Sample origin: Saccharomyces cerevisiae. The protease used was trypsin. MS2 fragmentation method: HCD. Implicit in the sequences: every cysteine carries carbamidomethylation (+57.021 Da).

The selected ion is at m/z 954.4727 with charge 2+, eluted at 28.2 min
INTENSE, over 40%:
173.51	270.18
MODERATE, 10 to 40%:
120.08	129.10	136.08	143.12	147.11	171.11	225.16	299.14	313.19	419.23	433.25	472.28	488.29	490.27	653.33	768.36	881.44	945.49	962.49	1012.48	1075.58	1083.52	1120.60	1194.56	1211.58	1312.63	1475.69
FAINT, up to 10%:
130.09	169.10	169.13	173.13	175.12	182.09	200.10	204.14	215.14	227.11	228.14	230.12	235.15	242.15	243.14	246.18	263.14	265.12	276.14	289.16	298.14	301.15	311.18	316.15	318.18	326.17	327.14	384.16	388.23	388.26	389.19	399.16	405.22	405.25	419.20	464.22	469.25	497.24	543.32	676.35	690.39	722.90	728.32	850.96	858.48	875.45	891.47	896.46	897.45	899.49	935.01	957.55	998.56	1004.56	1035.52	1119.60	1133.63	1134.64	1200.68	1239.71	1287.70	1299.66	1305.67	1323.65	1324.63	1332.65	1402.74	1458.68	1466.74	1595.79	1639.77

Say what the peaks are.
y1 147.11; y2 204.14; y3 318.18; y4 419.23; y5 490.27; y6 653.33; y7 768.36; y8 881.44; y9 1012.48; y10 1083.52; y11 1211.58; y12 1312.63; y13 1475.69; b2 171.11; b3 270.18; b4 433.25; b8 896.46; y1-H2O 129.10; y1-NH3 130.09; y3-NH3 301.15; y11-NH3 1194.56; y13-NH3 1458.68; a2 143.12; a4 405.25; YTQA internal 464.22; immonium Y 136.08; b8 M+1 897.45

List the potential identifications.
GLVYYTQAMIDYATNGK
Certainty: near certain

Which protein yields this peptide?
NADP-specific glutamate dehydrogenase 1 (GDH1, P07262), residues 196 to 212; number of other genes with the same peptide: 1.

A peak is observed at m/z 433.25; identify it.
The identity of the m/z 433.25 peak is b4: the first 4 residues (GLVY), charge 1+.

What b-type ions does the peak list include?
b2, b3, b4 and b8.